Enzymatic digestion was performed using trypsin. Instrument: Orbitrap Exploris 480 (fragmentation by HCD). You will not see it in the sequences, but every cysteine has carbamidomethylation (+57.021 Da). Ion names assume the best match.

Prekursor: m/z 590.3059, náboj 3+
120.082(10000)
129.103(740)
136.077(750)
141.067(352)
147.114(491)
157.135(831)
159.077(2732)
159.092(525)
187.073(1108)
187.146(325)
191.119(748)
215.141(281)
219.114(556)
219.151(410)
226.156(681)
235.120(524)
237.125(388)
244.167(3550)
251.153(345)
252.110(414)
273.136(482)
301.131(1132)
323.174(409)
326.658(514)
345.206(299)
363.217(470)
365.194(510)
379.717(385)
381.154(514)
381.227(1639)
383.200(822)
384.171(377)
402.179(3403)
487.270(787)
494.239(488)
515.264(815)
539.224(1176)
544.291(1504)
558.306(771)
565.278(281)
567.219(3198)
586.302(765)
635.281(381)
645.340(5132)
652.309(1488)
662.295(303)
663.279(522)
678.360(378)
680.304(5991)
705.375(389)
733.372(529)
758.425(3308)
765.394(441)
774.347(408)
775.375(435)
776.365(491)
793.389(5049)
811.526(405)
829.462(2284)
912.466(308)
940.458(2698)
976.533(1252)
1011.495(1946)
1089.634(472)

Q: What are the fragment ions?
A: 120.082 -> Imm-F, 129.103 -> y1-H2O, 136.077 -> Imm-Y, 147.114 -> y1, 159.077 -> a2, 187.073 -> b2, 187.146 -> int. LT-CO, 191.119 -> y3++, 215.141 -> int. LT, 219.114 -> int. FA, 226.156 -> y2-H2O, 235.120 -> int. HP, 244.167 -> y2, 251.153 -> int. HL, 252.110 -> int. NH, 273.136 -> int. YH-CO, 301.131 -> int. YH, 323.174 -> y5++, 363.217 -> y3-H2O, 365.194 -> int. NHL, 379.717 -> y6++, 381.154 -> int. ENH, 381.227 -> y3, 384.171 -> int. TYH-H2O, 402.179 -> int. TYH, 494.239 -> int. ENHL, 515.264 -> int. LTYH, 539.224 -> a5, 544.291 -> y4, 567.219 -> b5, 645.340 -> y5, 652.309 -> a6, 662.295 -> b6-H2O, 663.279 -> b6-NH3, 680.304 -> b6, 758.425 -> y6, 765.394 -> a7, 775.375 -> b7-H2O, 776.365 -> b7-NH3, 793.389 -> b7, 829.462 -> y7, 912.466 -> a8, 940.458 -> b8, 976.533 -> y8, 1011.495 -> b9

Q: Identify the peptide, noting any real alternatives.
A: DAENHLIFALTYHPK (prob. 99%)

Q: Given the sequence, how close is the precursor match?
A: m/z calculated: 590.3054. Resulting error: +0.8 ppm.

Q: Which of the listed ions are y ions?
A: y1, y2, y3, y4, y5, y6, y7 and y8.

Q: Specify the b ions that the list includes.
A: b2, b5, b6, b7, b8 and b9.

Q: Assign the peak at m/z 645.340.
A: The annotation at m/z 645.340 is y5, which stands for the last 5 residues (TYHPK), charge 1+.